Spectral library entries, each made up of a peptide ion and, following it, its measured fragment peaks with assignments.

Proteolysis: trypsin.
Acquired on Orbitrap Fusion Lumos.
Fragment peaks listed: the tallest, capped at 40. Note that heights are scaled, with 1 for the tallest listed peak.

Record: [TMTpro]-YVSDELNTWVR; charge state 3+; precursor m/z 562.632
#1 120.081,0.04
#2 137.128,0.05
#3 159.091,0.10 "W immonium"
#4 175.119,0.23 "y1"
#5 203.066,0.09 "int. SD"
#6 217.082,0.05 "int. DE-CO"
#7 226.822,0.64
#8 245.077,0.10 "int. DE"
#9 257.162,0.05 "y2-NH3"
#10 274.187,0.12 "y2"
#11 305.213,0.07 "whole tag"
#12 440.282,0.16 "a1"
#13 443.239,0.06 "y3-NH3"
#14 451.319,0.10
#15 460.265,0.27 "y3"
#16 468.277,1.00 "b1"
#17 475.004,0.04
#18 477.151,0.04
#19 487.286,0.04
#20 506.139,0.04
#21 522.363,0.04
#22 539.349,0.09 "a2"
#23 567.346,0.40 "b2"
#24 577.788,0.05
#25 636.369,0.11 "b3-H2O"
#26 640.320,0.05
#27 654.380,0.12 "b3"
#28 657.346,0.14 "y5-H2O"
#29 658.331,0.22 "y5-NH3"
#30 675.356,0.81 "y5"
#31 745.580,0.05
#32 768.400,0.05
#33 769.404,0.64 "b4"
#34 788.441,0.27 "y6"
#35 870.451,0.12 "a5"
#36 880.447,0.06
#37 898.447,0.48 "b5"
#38 917.482,0.11 "y7"
#39 1011.530,0.07 "b6"
#40 1119.559,0.04
Probability: 99%

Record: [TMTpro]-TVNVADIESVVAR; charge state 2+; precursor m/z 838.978
#1 185.831,0.08
#2 219.551,0.06
#3 226.813,0.52
#4 226.829,0.64
#5 230.170,0.09
#6 237.755,0.07
#7 365.139,0.07
#8 406.262,0.17 "b1"
#9 437.994,0.07
#10 451.317,0.11
#11 477.059,0.09
#12 505.331,0.13 "b2"
#13 509.296,0.11
#14 531.322,0.15 "y5"
#15 690.442,0.10 "a4"
#16 718.445,0.07 "b4"
#17 745.412,0.08
#18 773.451,0.60 "y7"
#19 789.482,0.08 "b5"
#20 829.973,0.07 "p-H2O(2+)"
#21 830.465,0.16 "p-NH3(2+)"
#22 888.479,0.08 "y8"
#23 904.508,0.34 "b6"
#24 959.513,0.17 "y9"
#25 1058.569,0.09 "y10"
#26 1068.801,0.07
#27 1172.618,0.15 "y11"
#28 1271.691,0.15 "y12"
#29 1372.736,0.12
#30 1447.780,0.12
#31 1504.812,0.10
#32 1515.819,0.47
#33 1517.807,0.36
#34 1521.828,1.00
Probability: 99%

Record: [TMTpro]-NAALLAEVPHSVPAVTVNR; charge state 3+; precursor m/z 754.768
#1 110.071,0.06 "H immonium"
#2 207.124,0.07 "int. PH-CO"
#3 226.822,0.11
#4 235.118,0.30 "int. PH"
#5 304.140,0.06 "int. PHS-H2O"
#6 322.150,0.07 "int. PHS"
#7 337.711,0.16
#8 393.751,0.07
#9 394.253,0.36
#10 403.208,0.10
#11 421.218,0.05 "int. VPHS"
#12 429.771,0.19
#13 490.294,0.08 "b2"
#14 531.295,0.06 "y10-H2O(2+)"
#15 540.300,0.14 "y10(2+)"
#16 545.292,0.09
#17 561.331,0.29 "b3"
#18 579.821,0.10 "y11-H2O(2+)"
#19 588.827,0.18 "y11(2+)"
#20 660.882,0.06 "b10(2+)"
#21 673.412,0.10
#22 674.415,0.76 "b4"
#23 695.393,0.06 "b11-H2O(2+)"
#24 704.398,0.06 "b11(2+)"
#25 739.407,0.05 "y7-NH3"
#26 744.928,0.05 "b12-H2O(2+)"
#27 756.434,0.91 "y7"
#28 787.499,0.30 "b5"
#29 855.502,0.22 "y8"
#30 858.536,0.23 "b6"
#31 942.534,0.56 "y9"
#32 986.577,0.07
#33 987.578,0.56 "b7"
#34 1079.593,0.22 "y10"
#35 1086.646,0.26 "b8"
#36 1159.620,0.06 "y11-NH3"
#37 1176.645,1.00 "y11"
#38 1275.716,0.07 "y12"
#39 1404.756,0.06 "y13"
#40 1475.793,0.07 "y14"
Probability: 99%

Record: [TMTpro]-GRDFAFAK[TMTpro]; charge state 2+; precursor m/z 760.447
#1 226.810,0.03
#2 226.826,0.16
#3 230.170,0.09
#4 238.082,0.04
#5 299.062,0.03
#6 305.214,0.05 "whole tag"
#7 388.289,0.03
#8 451.320,0.08 "y1"
#9 476.315,0.04
#10 518.338,0.04 "b2"
#11 522.357,0.04 "y2"
#12 536.347,0.06
#13 561.381,0.03
#14 616.337,0.03 "b3-NH3"
#15 633.364,0.14 "b3"
#16 669.429,0.04 "y3"
#17 739.437,0.05
#18 751.442,0.06 "p-H2O(2+)"
#19 751.934,0.32 "p-NH3(2+)"
#20 763.409,0.03 "b4-NH3"
#21 834.445,0.04 "b5-NH3"
#22 887.529,0.06 "y5"
#23 981.505,0.04 "b6-NH3"
#24 998.537,0.03 "b6"
#25 1002.561,0.03 "y6"
#26 1041.575,0.05 "a7"
#27 1052.555,0.03 "b7-NH3"
#28 1069.573,0.07 "b7"
#29 1087.586,0.14
#30 1211.682,0.05
#31 1215.684,0.05
#32 1287.716,0.04
#33 1290.725,0.14
#34 1341.729,0.11
#35 1345.736,0.12
#36 1347.745,0.19
#37 1358.753,0.48
#38 1359.751,0.49
#39 1362.761,0.72
#40 1364.769,1.00
Probability: 99%

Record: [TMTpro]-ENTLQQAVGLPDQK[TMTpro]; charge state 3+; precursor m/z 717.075
#1 200.102,0.04 "int. QA"
#2 213.086,0.06 "int. PD"
#3 226.822,0.11
#4 240.097,0.04
#5 257.124,0.14 "int. QQ"
#6 305.214,0.05 "whole tag"
#7 325.177,0.06
#8 328.161,0.04 "int. QQA"
#9 372.714,0.12
#10 381.719,0.19
#11 396.232,0.38 "y4(2+)"
#12 434.257,0.05 "b1"
#13 436.742,0.04
#14 445.748,0.18
#15 451.320,0.20 "y1"
#16 454.261,0.04
#17 509.777,0.34
#18 536.782,0.05
#19 545.296,0.43
#20 548.300,0.08 "b2"
#21 562.351,0.07 "y2-NH3"
#22 579.377,0.26 "y2"
#23 631.336,0.11 "b3-H2O"
#24 649.347,0.53 "b3"
#25 694.404,0.19 "y3"
#26 734.434,0.05 "a4"
#27 744.415,0.08 "b4-H2O"
#28 761.429,0.04
#29 762.430,0.68 "b4"
#30 790.454,0.05
#31 791.457,1.00 "y4"
#32 881.416,0.04
#33 890.488,0.37 "b5"
#34 961.562,0.20 "y6"
#35 1018.547,0.12 "b6"
#36 1089.584,0.14 "b7"
#37 1188.649,0.05 "b8"
#38 1245.676,0.09 "b9"
#39 1272.669,0.04
#40 1275.684,0.04
Probability: 99%

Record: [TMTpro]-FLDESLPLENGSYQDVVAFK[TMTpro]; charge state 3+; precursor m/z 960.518
#1 136.075,0.06 "Y immonium"
#2 183.149,0.06 "int. LP-CO"
#3 211.144,0.07 "int. LP"
#4 230.170,0.04
#5 244.092,0.07 "int. EN"
#6 292.128,0.05 "int. YQ"
#7 305.213,0.05 "whole tag"
#8 340.186,0.14 "int. PLE"
#9 343.160,0.05 "int. QDV"
#10 407.155,0.10 "int. YQD"
#11 451.319,0.47 "y1"
#12 452.282,0.10 "b1"
#13 454.228,0.08 "int. PLEN"
#14 511.250,0.06 "int. PLENG"
#15 563.244,0.04
#16 565.366,0.09 "b2"
#17 580.271,0.05
#18 581.256,0.04
#19 598.283,0.04 "int. PLENGS"
#20 598.387,0.61 "y2"
#21 669.424,0.74 "y3"
#22 680.392,0.20 "b3"
#23 760.402,0.06
#24 768.492,0.52 "y4"
#25 809.435,0.19 "b4"
#26 867.560,0.11 "y5"
#27 868.469,0.05 "a5"
#28 878.455,0.19 "b5-H2O"
#29 896.466,0.52 "b5"
#30 963.545,0.04
#31 981.556,0.17 "a6"
#32 982.580,0.18 "y6"
#33 987.406,0.07
#34 991.539,0.38 "b6-H2O"
#35 1004.428,0.12
#36 1009.550,1.00 "b6"
#37 1110.645,0.06 "y7"
#38 1219.686,0.13 "b8"
#39 1348.728,0.10 "b9"
#40 1462.774,0.04 "b10"
Probability: 99%